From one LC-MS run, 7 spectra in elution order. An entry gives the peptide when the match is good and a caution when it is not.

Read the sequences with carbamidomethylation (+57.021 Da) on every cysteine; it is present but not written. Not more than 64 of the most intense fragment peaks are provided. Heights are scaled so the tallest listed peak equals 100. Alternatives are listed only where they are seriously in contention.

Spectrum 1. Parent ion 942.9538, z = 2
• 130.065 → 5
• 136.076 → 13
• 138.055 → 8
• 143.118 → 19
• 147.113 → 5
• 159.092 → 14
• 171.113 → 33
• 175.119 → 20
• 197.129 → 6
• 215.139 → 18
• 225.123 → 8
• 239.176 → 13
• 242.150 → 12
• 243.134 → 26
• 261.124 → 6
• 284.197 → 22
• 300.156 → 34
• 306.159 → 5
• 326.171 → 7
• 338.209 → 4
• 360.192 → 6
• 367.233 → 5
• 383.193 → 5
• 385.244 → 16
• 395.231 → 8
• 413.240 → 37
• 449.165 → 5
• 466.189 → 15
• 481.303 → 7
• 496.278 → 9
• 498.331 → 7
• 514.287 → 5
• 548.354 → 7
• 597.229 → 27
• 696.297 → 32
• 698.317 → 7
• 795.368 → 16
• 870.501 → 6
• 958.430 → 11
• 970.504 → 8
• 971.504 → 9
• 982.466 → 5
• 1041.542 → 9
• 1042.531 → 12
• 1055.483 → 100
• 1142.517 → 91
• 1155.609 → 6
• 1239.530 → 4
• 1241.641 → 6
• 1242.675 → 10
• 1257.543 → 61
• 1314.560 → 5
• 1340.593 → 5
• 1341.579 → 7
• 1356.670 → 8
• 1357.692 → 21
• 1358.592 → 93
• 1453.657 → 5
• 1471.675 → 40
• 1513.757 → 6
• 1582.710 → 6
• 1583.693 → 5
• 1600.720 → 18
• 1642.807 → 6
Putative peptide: IGIELTDSPYVVMCMR with an M+1 precursor, probability 99%
Peak annotations: imm. Y = 136.076; a2 = 143.118; b2 = 171.113; y1 = 175.119; internal-LT-H2O = 197.129; internal-LT = 215.139; internal-IE-H2O = 225.123; internal-IE = 243.134; internal-PY = 261.124; b3 = 284.197; internal-GIE = 300.156; y2 = 306.159; internal-PYV = 360.192; a4 = 385.244; b4-H2O = 395.231; b4 = 413.240; y3-NH3 = 449.165; y3 = 466.189; y4 = 597.229; y5 = 696.297; y6 = 795.368; y7 = 958.430; y8 = 1055.483; y9 = 1142.517; y10-H2O = 1239.530; y10 = 1257.543; y11 = 1358.592; y12-H2O = 1453.657; y12 = 1471.675; y13-H2O = 1582.710; y13-NH3 = 1583.693; y13 = 1600.720

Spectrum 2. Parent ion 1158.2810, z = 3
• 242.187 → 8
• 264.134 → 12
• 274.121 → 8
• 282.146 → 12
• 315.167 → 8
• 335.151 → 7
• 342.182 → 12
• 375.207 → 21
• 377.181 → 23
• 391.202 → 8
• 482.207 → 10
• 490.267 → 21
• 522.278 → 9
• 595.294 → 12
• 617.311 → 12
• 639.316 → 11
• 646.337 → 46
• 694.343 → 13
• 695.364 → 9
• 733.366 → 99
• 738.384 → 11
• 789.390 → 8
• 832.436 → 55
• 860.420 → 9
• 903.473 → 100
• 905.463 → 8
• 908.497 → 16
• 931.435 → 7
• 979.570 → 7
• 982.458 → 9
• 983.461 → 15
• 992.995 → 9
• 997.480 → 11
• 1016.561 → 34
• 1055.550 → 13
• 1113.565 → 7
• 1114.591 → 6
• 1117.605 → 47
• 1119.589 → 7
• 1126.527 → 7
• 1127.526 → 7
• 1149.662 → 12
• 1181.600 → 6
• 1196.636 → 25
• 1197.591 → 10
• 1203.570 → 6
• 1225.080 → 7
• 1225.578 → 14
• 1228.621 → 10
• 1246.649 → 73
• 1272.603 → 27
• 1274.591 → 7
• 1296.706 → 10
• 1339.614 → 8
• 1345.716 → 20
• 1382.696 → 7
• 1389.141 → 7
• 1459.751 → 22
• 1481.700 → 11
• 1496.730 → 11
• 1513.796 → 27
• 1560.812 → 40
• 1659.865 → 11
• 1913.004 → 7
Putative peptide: LKPPFPAEVGLFGCPTTVTNVETIAVSPTICR with an M+1 precursor, probability 99%
Peak annotations: b2 = 242.187; internal-IC = 274.121; internal-VTN = 315.167; y2 = 335.151; internal-PPF = 342.182; internal-GLFG = 375.207; internal-PPFPAE = 639.316; y5 = 646.337; y6 = 733.366; y7 = 832.436; y8 = 903.473; b9 = 979.570; y9 = 1016.561; b20-NH3^2 = 1055.550; b21^2 = 1113.565; y10 = 1117.605; b11 = 1149.662; b23^2 = 1228.621; y11 = 1246.649; y12 = 1345.716; y13 = 1459.751; b14 = 1513.796; y14 = 1560.812; y15 = 1659.865

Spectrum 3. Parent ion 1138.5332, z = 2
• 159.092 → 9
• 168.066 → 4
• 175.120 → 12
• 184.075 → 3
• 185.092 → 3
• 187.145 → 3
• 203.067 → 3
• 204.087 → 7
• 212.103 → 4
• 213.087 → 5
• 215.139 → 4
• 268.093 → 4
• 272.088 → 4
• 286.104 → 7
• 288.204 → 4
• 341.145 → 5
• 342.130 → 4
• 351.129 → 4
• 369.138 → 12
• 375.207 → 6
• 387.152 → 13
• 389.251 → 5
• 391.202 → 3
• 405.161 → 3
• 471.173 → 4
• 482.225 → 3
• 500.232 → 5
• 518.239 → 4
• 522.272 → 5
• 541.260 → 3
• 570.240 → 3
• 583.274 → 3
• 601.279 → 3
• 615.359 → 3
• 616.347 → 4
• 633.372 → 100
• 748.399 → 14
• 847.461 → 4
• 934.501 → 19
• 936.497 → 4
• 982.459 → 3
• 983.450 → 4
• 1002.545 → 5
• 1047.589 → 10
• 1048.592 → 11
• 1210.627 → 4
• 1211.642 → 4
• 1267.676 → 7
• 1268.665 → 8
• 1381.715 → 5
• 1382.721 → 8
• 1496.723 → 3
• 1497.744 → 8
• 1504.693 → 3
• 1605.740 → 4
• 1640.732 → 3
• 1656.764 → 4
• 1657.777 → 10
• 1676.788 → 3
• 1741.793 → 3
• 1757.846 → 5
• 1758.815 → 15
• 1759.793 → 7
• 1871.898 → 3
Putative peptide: DSTTLTCDN(deam)GYLSVDPFTLR, probability 55%; alternatively DSTTLTCDNGYLSVDPFTLR with an M+1 precursor, probability 35%
Either deamidation, or the instrument picked a heavier isotope.
Peak annotations, taking the likeliest candidate: y1 = 175.120; internal-DP-CO = 185.092; internal-TL-CO = 187.145; b2 = 203.067; internal-DP = 213.087; internal-TL = 215.139; b3-H2O = 286.104; y2 = 288.204; b4-H2O = 387.152; y3 = 389.251; b4 = 405.161; b5-H2O = 500.232; b5 = 518.239; b6-H2O = 601.279; y5-H2O = 615.359; y5-NH3 = 616.347; y5 = 633.372; y6 = 748.399; y7 = 847.461; y8 = 934.501; y9 = 1047.589; y9 M+1 = 1048.592; y10 = 1210.627; y11 = 1267.676; y12 = 1382.721; y13 = 1497.744; y14-NH3 = 1640.732; y14 = 1657.777; y15-NH3 = 1741.793; y15 = 1758.815; y16 = 1871.898

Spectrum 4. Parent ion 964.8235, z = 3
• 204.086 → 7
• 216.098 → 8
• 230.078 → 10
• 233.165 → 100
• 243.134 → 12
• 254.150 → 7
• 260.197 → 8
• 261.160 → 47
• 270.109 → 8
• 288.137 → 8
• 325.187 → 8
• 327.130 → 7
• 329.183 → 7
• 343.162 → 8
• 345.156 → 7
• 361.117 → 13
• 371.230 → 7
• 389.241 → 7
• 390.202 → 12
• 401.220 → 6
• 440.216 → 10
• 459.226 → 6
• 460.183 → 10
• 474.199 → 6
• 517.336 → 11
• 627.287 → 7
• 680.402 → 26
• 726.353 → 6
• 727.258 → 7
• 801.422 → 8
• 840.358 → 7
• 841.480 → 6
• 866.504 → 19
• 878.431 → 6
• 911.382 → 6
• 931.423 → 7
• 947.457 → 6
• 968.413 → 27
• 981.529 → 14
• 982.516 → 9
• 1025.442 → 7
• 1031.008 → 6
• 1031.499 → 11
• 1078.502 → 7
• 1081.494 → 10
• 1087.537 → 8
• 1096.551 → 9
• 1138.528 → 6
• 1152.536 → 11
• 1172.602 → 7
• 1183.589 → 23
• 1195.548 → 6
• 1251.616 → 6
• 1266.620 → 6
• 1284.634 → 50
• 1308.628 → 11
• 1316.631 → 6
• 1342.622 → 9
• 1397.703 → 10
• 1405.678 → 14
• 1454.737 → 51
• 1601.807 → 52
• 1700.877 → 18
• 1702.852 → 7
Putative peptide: FLESAGLIDNMVFGITSDDSVYKELK with an M+1 precursor, probability 99%
Peak annotations: internal-SAG = 216.098; internal-DN = 230.078; a2 = 233.165; internal-LE = 243.134; y2 = 260.197; b2 = 261.160; internal-SAGL = 329.183; internal-IDN = 343.162; internal-DNM = 361.117; y3-H2O = 371.230; y3 = 389.241; b3 = 390.202; b4-H2O = 459.226; internal-DNMV = 460.183; y4 = 517.336; y5 = 680.402; y7 = 866.504; y8 = 981.529; y18^2 = 1031.008; y19^2 = 1087.537; y9 = 1096.551; y21^2 = 1172.602; y10 = 1183.589; y23^2 = 1251.616; y11-H2O = 1266.620; y11 = 1284.634; b24^2 = 1316.631; y12 = 1397.703; y13 = 1454.737; y14 = 1601.807; y15 = 1700.877

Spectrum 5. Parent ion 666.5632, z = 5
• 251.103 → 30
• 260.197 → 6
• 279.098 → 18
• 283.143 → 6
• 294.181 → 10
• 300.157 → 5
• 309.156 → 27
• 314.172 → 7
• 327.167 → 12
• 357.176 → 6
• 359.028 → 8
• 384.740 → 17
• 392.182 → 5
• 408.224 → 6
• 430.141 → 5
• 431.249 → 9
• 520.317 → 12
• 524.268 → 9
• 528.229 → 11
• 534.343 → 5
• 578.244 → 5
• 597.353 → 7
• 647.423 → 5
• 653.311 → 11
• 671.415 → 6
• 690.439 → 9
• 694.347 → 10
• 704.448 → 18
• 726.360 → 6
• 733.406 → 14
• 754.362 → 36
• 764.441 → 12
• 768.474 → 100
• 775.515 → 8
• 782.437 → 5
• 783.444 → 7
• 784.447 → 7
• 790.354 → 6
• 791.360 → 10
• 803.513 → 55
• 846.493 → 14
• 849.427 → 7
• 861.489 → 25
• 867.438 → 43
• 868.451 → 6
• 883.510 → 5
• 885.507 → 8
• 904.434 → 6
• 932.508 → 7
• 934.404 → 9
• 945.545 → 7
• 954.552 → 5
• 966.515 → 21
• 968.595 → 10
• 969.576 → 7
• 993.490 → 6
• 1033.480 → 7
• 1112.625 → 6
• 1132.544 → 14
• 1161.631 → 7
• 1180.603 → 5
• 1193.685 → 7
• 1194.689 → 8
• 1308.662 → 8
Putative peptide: MVDGIVNFLNKEPLPESVDVVVAPPFPYLK with an M+2 precursor, probability 55%
Peak annotations: y2 = 260.197; y7^2 = 431.249; y4 = 520.317; y6 = 764.441; y7 = 861.489; y20^2 = 1112.625

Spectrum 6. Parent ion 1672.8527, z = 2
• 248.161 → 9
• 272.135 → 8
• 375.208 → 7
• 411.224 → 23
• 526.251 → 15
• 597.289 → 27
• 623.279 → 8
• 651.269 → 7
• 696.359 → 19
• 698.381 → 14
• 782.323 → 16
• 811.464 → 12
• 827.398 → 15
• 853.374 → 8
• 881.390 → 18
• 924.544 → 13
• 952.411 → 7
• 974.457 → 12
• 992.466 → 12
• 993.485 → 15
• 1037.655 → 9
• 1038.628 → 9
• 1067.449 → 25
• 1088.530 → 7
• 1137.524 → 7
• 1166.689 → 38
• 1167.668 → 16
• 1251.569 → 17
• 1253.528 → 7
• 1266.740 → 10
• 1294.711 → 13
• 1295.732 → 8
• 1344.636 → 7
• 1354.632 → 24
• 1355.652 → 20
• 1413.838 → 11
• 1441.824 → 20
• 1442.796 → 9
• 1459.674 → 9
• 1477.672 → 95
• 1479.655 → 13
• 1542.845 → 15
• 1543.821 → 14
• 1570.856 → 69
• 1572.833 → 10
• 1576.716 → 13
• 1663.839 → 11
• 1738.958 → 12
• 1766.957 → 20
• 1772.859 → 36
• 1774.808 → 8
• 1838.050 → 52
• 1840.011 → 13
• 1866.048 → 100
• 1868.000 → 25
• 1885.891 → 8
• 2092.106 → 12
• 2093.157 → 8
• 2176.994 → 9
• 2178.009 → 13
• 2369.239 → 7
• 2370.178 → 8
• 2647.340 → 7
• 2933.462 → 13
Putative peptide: RDLLAEILLEGAFEPVVPEGGYFMVADYTK with an M+2 precursor, probability 99%
Peak annotations: y2 = 248.161; b2 = 272.135; y3 = 411.224; y4 = 526.251; y5 = 597.289; y6 = 696.359; b6 = 698.381; b7 = 811.464; y7 = 827.398; b8 = 924.544; y8 = 974.457; b9 = 1037.655; y9 = 1137.524; b10 = 1166.689; y11 = 1251.569; a12 = 1266.740; b12 = 1294.711; b13 = 1441.824; y13-H2O = 1459.674; y13 = 1477.672; a14 = 1542.845; b14 = 1570.856; y14 = 1576.716; b16 = 1766.957; y16 = 1772.859; a17 = 1838.050; b17 = 1866.048; b19 = 2092.106; y20 = 2176.994; y20 M+1 = 2178.009; b22 = 2369.239; b24 = 2647.340

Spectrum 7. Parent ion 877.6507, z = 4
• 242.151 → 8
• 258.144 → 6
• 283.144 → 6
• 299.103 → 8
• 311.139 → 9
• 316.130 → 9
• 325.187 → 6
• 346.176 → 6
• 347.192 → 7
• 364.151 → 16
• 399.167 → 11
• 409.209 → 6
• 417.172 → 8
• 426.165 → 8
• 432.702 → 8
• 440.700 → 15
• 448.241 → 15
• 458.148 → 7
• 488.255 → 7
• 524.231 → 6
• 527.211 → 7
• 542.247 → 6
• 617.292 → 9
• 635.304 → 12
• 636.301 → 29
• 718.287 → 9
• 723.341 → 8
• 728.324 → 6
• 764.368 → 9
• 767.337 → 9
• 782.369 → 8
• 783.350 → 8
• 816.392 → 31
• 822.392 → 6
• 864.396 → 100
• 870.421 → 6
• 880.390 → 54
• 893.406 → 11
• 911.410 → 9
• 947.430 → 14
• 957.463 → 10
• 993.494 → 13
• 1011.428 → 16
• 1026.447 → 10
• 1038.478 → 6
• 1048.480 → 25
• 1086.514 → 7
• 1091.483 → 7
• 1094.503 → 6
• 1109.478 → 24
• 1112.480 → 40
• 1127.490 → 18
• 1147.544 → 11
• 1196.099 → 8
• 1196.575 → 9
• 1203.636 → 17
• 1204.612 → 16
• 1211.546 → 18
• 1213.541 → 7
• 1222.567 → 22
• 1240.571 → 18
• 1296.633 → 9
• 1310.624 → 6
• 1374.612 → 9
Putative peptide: LGATYEFEDTLWETLTDFYVTMPM(ox)GMTAEK with an M+1 precursor, probability 55%; alternatively LGATYEFEDTLWETLTDFYVTM(ox)PMGMTAEK with an M+1 precursor, probability 35%
Localization is not certain.
Peak annotations, taking the likeliest candidate: b3 = 242.151; y2-H2O = 258.144; internal-FY-CO = 283.144; internal-FY = 311.139; internal-WE = 316.130; b4-H2O = 325.187; y3 = 347.192; internal-TDF = 364.151; internal-DFY = 426.165; y8^2 = 440.700; y4 = 448.241; b5-H2O = 488.255; internal-TDFY = 527.211; b6-H2O = 617.292; b6 = 635.304; y6 = 636.301; b7-H2O = 764.368; b7 = 782.369; y8-CH4SO = 816.392; y8 = 880.390; b8-H2O = 893.406; b8 = 911.410; y9-CH4SO = 947.430; y9 = 1011.428; b9 = 1026.447; y10-CH4SO = 1048.480; b10-H2O = 1109.478; y10 = 1112.480; b10 = 1127.490; y11-CH4SO = 1147.544; y11 = 1211.546; b11-H2O = 1222.567; b11 = 1240.571; y12 = 1374.612

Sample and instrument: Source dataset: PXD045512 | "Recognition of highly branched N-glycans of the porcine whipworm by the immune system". Sampled organism(s): Trichuris suis. The peptides result from digestion with trypsin. Tandem mass spectra were obtained on Q Exactive.